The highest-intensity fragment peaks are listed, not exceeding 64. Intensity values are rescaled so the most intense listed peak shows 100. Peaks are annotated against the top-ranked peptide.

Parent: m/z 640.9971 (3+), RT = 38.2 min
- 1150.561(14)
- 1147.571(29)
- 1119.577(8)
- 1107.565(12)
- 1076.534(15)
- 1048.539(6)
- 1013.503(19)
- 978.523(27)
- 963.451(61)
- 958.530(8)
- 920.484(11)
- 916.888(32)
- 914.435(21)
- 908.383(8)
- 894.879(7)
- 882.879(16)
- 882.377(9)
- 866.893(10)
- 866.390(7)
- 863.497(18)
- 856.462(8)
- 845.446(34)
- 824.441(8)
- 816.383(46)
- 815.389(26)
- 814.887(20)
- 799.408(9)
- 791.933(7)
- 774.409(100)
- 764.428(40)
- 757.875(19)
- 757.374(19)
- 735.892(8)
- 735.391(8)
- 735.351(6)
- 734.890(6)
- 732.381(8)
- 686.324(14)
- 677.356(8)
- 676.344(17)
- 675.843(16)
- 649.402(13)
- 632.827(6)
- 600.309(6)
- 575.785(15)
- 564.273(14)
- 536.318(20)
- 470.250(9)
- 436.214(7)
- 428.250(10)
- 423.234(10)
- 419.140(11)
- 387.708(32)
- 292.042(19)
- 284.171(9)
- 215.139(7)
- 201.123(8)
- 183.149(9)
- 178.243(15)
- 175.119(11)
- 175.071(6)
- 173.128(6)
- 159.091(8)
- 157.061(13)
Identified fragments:
y1 +R	175.119
y4 +SSS	436.214
y5 +Q	564.273
y6 +L	677.356
y7 +P	774.409
y7 2+	387.708
y8 +A	845.446
y9 +L	958.530
b5	600.309
b7 +TD	816.383
b8 +F	963.451
b9 +L	1076.534
b10 +A	1147.571
a9	1048.539
a10	1119.577
Best hit: RSQEVTDFLAPLQSSSR (very high)
Calculated monoisotopic mass: 1919.9701 Da
Precursor error: -0.3 ppm
Matched intensity: 37%
Backbone bonds with an ion: 9 of 16
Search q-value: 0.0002
Neutral mass: 1919.969 Da
Probable second peptide in the scan: SSEDVDIIFTR [z=2] - b2 175.071, b4 419.140, y3 423.234, y4 536.318, y5 649.402, y6 764.428, y7 863.497, y8 978.523, y9 1107.565

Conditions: Organism of origin: Homo sapiens. Conditions of this sample: material: post mortem brain cortex. Peptides were produced with trypsin as the protease. The fragmentation method was HCD, and the measurements were made on Orbitrap Fusion Lumos.